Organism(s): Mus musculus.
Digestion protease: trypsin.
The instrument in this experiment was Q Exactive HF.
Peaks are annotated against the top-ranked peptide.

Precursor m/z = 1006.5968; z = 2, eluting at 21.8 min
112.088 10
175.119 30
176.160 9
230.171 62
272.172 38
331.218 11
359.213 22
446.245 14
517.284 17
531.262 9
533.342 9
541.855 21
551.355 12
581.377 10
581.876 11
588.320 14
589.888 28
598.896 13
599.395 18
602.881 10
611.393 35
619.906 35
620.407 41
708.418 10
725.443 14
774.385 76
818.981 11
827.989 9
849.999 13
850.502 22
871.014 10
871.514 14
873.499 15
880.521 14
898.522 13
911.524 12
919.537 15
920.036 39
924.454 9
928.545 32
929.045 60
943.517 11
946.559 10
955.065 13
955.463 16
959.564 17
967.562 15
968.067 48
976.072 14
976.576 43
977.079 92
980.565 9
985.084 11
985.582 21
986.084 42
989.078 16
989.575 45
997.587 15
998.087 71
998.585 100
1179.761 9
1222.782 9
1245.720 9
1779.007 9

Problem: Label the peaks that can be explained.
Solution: y1 175.119, y2 272.172, y6 725.443, y8 2+ 619.906, b1 359.213, b2 446.245, b3 517.284, b4 588.320, b6 774.385, b12 2+ 871.014, b13 2+ 919.537, y6-NH3 708.418, y8-NH3 2+ 611.393, y13-NH3 2+ 818.981, a1 331.218, precursor-H2O 2+ 997.587, precursor-NH3 2+ 998.087, R-NH3 immonium 112.088, cleaved tag 230.171, y8 2+ M+1 620.407, b12 2+ M+1 871.514, precursor-NH3 2+ M+1 998.585

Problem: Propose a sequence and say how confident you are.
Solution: (tmt)-ESAAADK(tmt)RPTVRPR
Confidence: 99%

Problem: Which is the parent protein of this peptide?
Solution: NADH dehydrogenase [ubiquinone] iron-sulfur protein 3, mitochondrial (Ndufs3, Q9DCT2), residues 36 to 49.

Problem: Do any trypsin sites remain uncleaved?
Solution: 1, after K7.

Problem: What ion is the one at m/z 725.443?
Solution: What appears at m/z 725.443 is y6, namely the last 6 residues (PTVRPR), charge 1+.

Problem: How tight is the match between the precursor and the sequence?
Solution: With a calculated m/z of 1006.5919, the error comes to +4.9 ppm.